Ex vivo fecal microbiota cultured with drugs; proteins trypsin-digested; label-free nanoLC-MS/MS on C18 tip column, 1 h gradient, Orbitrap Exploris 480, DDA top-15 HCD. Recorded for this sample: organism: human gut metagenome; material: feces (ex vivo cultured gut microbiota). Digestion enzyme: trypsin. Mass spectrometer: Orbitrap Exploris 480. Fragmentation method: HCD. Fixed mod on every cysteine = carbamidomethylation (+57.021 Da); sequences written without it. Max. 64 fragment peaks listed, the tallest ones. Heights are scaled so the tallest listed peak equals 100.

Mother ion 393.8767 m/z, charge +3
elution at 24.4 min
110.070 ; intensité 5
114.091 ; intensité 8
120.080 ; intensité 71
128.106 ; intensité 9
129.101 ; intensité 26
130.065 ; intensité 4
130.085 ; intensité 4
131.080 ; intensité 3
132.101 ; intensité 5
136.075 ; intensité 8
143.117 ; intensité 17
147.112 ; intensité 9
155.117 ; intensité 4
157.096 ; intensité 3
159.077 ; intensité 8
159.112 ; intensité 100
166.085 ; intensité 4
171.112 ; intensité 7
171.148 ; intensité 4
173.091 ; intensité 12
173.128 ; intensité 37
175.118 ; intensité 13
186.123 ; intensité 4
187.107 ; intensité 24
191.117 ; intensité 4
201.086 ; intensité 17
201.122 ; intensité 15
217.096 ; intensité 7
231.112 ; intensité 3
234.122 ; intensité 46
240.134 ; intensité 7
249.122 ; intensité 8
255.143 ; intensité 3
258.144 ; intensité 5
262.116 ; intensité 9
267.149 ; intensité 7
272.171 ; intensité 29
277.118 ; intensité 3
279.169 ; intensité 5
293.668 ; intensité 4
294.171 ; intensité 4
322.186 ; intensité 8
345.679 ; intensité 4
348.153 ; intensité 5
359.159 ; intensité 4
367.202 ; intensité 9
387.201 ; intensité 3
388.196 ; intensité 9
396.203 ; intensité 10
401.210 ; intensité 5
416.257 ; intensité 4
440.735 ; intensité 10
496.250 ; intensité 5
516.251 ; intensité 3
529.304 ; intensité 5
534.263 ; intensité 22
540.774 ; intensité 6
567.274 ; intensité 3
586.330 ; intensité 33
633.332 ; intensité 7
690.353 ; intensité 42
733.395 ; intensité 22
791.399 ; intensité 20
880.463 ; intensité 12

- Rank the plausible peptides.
  VAEFFGKEPR (confident)

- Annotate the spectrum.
  175.118 y1, 272.171 y2, 401.210 y3, 529.304 y4, 586.330 y5, 293.668 y5^2, 733.395 y6, 367.202 y6^2, 880.463 y7, 440.735 y7^2, 540.774 y9^2, 171.112 b2, 255.143 y2-17, 496.250 y8-18^2, 143.117 a2, 388.196 p-17^3, 348.153 internal AEF, 120.080 immonium F